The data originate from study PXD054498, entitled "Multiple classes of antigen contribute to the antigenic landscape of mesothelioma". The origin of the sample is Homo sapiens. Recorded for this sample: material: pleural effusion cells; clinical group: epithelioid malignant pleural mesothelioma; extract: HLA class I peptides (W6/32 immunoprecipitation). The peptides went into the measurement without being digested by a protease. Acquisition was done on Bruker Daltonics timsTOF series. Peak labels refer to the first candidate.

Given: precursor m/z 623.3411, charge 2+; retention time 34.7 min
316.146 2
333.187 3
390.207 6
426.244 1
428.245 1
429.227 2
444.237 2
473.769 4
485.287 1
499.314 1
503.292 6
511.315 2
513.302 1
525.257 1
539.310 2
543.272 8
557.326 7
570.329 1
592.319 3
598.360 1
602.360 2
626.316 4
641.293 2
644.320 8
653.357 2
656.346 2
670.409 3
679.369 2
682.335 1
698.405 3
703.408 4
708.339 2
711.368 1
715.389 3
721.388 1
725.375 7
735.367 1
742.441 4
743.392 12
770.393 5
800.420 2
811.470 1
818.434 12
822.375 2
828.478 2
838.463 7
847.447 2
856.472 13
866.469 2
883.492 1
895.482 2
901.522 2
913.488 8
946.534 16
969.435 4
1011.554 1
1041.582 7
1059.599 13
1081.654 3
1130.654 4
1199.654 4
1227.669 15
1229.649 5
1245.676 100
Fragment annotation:
- y2 +KW, 333.187
- y3 +G, 390.207
- y4 +L, 503.292
- y5 +V, 602.360
- y6 +T, 703.408
- y7 +D, 818.434
- y8 +K, 946.534
- y8^2, 473.769
- y9 +I, 1059.599
- y10 +A, 1130.654
- b4, 428.245
- b5 +D, 543.272
- b6 +T, 644.320
- b7 +V, 743.392
- b8 +L, 856.472
- b9 +G, 913.488
- b10 +K, 1041.582
- y4-H2O, 485.287
- y7-H2O, 800.420
- b5-H2O, 525.257
- b6-H2O, 626.316
- b7-H2O, 725.375
- b8-H2O, 838.463
- b9-H2O, 895.482
- a7, 715.389
- a8, 828.478
- parent, 1245.676
- internal-DTV, 316.146
- internal-DTVL, 429.227
- internal-KDTV, 444.237
Peptide candidates:
  DAIKDTVLGKW, probability 0.99
Mods: none
Chemical formula: C57H92N14O17
Theoretical neutral mass: 1244.6765 Da
Share of listed intensity explained: 74%
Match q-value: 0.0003
Protein: Ubiquitin domain-containing protein UBFD1 (UBFD1, O14562)
Stretches of unproven order: none